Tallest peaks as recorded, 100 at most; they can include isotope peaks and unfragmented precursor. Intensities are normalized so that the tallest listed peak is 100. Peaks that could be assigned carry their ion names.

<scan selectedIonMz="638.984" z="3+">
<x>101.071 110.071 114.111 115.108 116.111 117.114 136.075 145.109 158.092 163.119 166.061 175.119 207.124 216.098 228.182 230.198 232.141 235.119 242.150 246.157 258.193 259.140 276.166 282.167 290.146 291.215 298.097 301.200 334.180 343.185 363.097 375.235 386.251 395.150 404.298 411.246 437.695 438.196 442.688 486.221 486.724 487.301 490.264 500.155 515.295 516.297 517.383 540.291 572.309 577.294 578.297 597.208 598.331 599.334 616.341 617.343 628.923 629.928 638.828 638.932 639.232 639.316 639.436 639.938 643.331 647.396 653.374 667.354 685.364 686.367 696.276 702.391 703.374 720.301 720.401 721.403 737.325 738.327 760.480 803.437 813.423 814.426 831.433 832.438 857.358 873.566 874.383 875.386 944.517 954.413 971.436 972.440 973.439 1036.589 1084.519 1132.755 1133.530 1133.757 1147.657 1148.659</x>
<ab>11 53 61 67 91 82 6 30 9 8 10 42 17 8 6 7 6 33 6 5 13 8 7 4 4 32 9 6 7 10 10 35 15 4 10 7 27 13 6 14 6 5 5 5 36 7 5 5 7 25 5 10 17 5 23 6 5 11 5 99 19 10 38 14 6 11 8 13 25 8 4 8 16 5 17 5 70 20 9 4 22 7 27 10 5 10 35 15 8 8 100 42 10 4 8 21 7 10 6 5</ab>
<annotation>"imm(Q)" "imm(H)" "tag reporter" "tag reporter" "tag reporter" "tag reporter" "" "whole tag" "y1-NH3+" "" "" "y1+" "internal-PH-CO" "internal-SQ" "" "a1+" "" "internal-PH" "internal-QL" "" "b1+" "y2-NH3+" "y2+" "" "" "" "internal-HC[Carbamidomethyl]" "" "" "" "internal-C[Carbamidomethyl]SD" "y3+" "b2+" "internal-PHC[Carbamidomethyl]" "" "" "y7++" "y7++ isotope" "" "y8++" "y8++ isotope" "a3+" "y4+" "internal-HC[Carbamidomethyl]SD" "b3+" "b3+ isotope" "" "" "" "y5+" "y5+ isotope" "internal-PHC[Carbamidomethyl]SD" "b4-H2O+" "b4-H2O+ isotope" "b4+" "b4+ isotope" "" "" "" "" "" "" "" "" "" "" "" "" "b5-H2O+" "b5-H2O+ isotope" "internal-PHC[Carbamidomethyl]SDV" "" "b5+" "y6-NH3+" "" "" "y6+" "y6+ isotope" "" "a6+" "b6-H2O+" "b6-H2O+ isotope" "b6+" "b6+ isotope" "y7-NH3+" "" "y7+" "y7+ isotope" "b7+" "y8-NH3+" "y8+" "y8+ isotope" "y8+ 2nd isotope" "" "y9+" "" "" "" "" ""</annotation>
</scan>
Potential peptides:
  [iTRAQ4plex]-LQETSQLPHC[Carbamidomethyl]SDVTR	99%
Matched intensity: 72%; Backbone bonds with an ion: 14 of 14; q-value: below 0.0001; From protein: Fibrous sheath-interacting protein 2 (Fsip2, A2ARZ3); Location: 169-183; Species: Mus musculus; Neutral mass: 1913.930 Da

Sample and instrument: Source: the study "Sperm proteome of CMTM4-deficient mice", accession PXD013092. Origin (species): Mus musculus. The sample: material: sperm; itraq mix: Cmtm4 knockout and wild type. Digested with trypsin. Instrument used: Q Exactive.